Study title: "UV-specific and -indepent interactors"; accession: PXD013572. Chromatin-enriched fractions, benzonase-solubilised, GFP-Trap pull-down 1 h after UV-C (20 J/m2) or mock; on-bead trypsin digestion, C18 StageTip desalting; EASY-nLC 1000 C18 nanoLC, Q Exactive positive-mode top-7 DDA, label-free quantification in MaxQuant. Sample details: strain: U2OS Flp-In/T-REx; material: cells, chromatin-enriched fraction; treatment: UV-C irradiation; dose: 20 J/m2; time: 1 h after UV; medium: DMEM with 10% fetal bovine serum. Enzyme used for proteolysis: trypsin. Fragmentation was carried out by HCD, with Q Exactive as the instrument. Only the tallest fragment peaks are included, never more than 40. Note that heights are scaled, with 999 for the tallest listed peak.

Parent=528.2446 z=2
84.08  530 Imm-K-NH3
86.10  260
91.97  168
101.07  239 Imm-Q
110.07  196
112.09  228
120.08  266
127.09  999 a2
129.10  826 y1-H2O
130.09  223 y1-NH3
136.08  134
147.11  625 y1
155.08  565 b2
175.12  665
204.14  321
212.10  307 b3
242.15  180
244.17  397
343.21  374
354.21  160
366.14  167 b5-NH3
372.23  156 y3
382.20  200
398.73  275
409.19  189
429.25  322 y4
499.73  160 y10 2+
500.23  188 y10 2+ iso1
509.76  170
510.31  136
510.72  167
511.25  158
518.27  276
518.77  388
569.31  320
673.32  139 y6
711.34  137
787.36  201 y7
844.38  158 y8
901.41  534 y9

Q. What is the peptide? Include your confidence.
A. GPGGNEDGPQK
Assignment confidence: 99%